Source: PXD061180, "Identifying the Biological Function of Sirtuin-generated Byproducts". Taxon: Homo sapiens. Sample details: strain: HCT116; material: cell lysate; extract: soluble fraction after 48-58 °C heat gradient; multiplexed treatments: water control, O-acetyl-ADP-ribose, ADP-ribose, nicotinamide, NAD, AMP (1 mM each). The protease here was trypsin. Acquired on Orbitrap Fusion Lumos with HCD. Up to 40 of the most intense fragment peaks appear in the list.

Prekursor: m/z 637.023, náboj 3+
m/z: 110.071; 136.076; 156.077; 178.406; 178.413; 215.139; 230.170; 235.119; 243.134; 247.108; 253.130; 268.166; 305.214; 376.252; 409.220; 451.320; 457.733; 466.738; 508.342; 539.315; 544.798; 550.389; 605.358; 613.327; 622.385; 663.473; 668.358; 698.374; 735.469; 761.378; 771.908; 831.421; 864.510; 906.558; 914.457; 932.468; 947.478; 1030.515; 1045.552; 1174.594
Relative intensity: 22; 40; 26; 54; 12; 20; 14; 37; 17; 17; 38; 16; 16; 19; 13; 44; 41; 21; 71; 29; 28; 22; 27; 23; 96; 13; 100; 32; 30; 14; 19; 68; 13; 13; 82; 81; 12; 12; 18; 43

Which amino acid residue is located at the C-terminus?
Lysine, i.e. K.

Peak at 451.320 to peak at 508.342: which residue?
The distance between the peaks is 57.022, which fits the residue mass of glycine (G), 57.021.

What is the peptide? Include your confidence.
1. [TMTpro]-AYEYTLEINGK[TMTpro] - 99%

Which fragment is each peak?
y1 451.320; y2 508.342; y3 622.385; y4 735.469; y5 864.510; b1 376.252; b2 539.315; b3 668.358; b4 831.421; b5 932.468; b6 1045.552; b7 1174.594; y3-NH3 605.358; b5-H2O 914.457; int TL 215.139; int LE 243.134; imm. Y 136.076; tag ion 305.214

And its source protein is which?
Fas apoptotic inhibitory molecule 1 (FAIM, Q9NVQ4), residues 74 to 84.

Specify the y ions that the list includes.
y1, y2, y3, y4 and y5.

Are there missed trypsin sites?
Zero.

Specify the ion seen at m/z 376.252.
The peak at m/z 376.252 is the ion b1, which here means the first residue (A), charge 1+.